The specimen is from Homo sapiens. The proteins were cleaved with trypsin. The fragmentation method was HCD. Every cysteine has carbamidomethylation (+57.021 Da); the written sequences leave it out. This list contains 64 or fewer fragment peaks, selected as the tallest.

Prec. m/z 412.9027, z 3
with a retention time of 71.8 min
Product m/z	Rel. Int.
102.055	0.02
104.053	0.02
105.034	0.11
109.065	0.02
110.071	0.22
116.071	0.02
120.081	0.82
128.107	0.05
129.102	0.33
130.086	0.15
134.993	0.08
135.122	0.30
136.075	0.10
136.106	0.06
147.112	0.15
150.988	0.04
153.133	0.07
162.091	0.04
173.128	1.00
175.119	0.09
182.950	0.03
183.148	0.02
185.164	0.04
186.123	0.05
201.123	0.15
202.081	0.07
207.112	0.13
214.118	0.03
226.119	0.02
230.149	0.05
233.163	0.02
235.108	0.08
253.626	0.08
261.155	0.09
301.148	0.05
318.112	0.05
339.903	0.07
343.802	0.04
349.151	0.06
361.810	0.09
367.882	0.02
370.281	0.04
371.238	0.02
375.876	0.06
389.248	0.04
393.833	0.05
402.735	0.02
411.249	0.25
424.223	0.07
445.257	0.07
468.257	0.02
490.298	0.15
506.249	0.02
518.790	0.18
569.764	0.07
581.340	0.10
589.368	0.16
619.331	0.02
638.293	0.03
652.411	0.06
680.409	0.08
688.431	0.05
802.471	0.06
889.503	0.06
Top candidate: SLFSNVVTKNK
Confidence: almost certain
Modified residues: none; Formula: C55H93N15O17; Calculated mass: 1235.6874 Da; Matched intensity: 60%; Bonds covered: 9 of 10; Measured neutral mass: 1235.686 Da
Peak labels: y1 147.112 | y2 261.155 | y3 389.248 | y4 490.298 | y5 589.368 | y6 688.431 | y7 802.471 | y8 889.503 | y8++ 445.257 | y9++ 518.790 | b2 201.123 | y1-H2O 129.102 | y1-NH3 130.086 | y3-H2O 371.238 | a2 173.128 | int(NV-CO) 186.123 | int(SN) 202.081 | int(FS-CO) 207.112 | int(NV) 214.118 | int(TK) 230.149 | int(FS) 235.108 | int(SNV) 301.148 | int(FSN) 349.151 | Imm-F 120.081